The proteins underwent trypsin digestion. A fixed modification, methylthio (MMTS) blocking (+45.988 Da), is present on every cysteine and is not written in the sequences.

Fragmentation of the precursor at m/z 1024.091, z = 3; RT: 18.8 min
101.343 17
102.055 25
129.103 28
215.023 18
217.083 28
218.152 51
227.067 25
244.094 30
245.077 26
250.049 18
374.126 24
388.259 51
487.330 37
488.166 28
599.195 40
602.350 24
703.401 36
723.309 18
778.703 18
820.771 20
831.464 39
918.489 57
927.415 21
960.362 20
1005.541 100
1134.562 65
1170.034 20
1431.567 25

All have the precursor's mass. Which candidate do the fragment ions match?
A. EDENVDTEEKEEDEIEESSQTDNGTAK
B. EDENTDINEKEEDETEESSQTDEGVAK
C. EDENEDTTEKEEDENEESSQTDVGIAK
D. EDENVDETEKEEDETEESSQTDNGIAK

C - EDENEDTTEKEEDENEESSQTDVGIAK. How many b and y ions match? 4 for A, 4 for B, 13 for C and 5 for D.

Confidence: high
Fragment assignments:
- 102.055: a1
- 129.103: y1-H2O
- 217.083: a2
- 218.152: y2
- 227.067: b2-H2O
- 244.094: int. EN
- 245.077: b2
- 374.126: b3
- 388.259: y4
- 487.330: y5
- 488.166: b4
- 599.195: b5-H2O
- 602.350: y6
- 703.401: y7
- 831.464: y8
- 918.489: y9
- 960.362: b16-NH3^2+
- 1005.541: y10
- 1134.562: y11
- 1170.034: y21^2+
- 1431.567: b12-H2O